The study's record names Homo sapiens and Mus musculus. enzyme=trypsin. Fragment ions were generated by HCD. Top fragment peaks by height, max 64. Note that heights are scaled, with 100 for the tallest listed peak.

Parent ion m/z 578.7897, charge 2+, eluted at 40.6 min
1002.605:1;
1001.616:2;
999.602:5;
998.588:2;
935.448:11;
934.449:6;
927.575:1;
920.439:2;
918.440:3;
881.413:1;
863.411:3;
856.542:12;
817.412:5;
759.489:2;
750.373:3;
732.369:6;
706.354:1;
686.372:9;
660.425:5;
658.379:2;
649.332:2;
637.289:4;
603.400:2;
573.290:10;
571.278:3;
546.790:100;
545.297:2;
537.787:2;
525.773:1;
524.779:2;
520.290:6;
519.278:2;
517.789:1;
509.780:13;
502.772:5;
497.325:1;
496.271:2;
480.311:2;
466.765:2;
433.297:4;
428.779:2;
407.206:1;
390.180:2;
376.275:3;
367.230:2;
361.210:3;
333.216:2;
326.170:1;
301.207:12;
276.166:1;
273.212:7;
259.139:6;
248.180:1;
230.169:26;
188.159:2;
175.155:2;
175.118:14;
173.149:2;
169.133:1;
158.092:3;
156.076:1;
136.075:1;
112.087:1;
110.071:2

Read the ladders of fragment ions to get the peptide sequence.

The precursor is at m/z 578.7897, its charge is 2+, and its neutral mass is 1155.565 Da.

y ions, from the C-terminus, starting at water plus a proton (19.018):
y1 175.118: +156.100 = R
y2 276.166: +101.048 = T
y3 407.206: +131.040 = M
y4 520.290: +113.084 = L/I
y5 649.332: +129.042 = E
What is left from the last y ion to MH+: 507.24 = a gap, perhaps D + Y, or M + M(+15.99), after taking off the terminal +229.16

b series, N-terminal residue first, counted from a proton (1.007):
b1 361.210: +360.203 = M with the terminal +229.16
b3 637.289: +276.079 = a gap, perhaps E + M(+15.99)
b4 750.373: +113.084 = L/I
b5 881.413: +131.040 = M
Final b -> MH+ less water: 257.15 = a gap, perhaps R + T

The complement of y 649.332 lies 147.04 from b 361.210: M(+15.99)

Record: peptide (+229.16)-MM(+15.99)EIMTR, matched; mass 1155.565 Da, calculated. Caveat: nothing in these steps tells L from I.

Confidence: very likely
Other candidates: (+229.16)-M(+15.99)MEIMTR - long shot
Peak assignments (first sequence): imm(R-NH3) = 112.087, y1-NH3 = 158.092, y1 = 175.118, whole tag = 230.169, y2-NH3 = 259.139, y2 = 276.166, a1 = 333.216, b1 = 361.210, y3-NH3 = 390.180, y3 = 407.206, y4 = 520.290, parent-CH4SO++ = 546.790, b3-CH4SO = 573.290, b3 = 637.289, y5 = 649.332, b4-CH4SO = 686.372, b4-H2O = 732.369, b4 = 750.373, b5-CH4SO = 817.412, b5 = 881.413
Another precursor seems to contribute: (+229.16)-APVGGLGK(+229.16) (2+, m/z 578.88): y1 = 376.275, y2 = 433.297, b3 = 497.325, y4 = 603.400, y5 = 660.425, y6 = 759.489, y7 = 856.542